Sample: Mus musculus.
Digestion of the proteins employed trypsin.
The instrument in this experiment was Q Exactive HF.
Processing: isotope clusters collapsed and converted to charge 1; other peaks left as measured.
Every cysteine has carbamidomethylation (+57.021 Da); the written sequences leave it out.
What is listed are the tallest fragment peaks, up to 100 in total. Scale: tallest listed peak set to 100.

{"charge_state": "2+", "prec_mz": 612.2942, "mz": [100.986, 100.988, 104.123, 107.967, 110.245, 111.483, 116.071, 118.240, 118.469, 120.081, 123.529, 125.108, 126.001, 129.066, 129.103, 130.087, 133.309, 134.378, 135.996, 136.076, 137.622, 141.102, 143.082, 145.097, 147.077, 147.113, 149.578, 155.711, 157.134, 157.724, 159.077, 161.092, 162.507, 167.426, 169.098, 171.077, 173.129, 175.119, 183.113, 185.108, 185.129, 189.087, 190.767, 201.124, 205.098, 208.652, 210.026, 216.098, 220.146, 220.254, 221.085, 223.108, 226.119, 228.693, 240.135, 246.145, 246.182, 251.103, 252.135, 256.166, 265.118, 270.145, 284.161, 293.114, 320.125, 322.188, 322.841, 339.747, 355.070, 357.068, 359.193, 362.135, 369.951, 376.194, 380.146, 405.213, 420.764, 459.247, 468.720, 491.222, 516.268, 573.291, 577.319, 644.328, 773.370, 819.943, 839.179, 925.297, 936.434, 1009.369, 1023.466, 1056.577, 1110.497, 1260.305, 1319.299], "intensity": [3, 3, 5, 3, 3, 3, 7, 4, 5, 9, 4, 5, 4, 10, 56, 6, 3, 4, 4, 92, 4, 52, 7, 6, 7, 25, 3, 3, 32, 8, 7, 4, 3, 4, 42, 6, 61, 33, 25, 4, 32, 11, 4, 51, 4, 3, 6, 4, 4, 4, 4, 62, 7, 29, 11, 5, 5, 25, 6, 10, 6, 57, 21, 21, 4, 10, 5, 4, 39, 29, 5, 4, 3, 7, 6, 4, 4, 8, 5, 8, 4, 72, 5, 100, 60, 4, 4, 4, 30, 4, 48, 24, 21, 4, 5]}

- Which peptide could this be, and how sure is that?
  LSSYEAGGHFR
P(correct): 99%
Alternatives: none

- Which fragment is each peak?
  [(120.081, "imm. F"), (129.066, "AG internal"), (136.076, "imm. Y"), (173.129, "a2+"), (175.119, "y1+"), (183.113, "b2-H2O+"), (201.124, "b2+"), (223.108, "SY-CO internal"), (251.103, "SY internal"), (265.118, "YE-CO internal"), (270.145, "b3-H2O+"), (293.114, "YE internal"), (322.188, "y2+"), (362.135, "SYE-H2O internal"), (380.146, "SYE internal"), (459.247, "y3+"), (468.720, "y8++"), (516.268, "y4+"), (573.291, "y5+"), (644.328, "y6+"), (773.370, "y7+"), (936.434, "y8+"), (1023.466, "y9+"), (1110.497, "y10+")]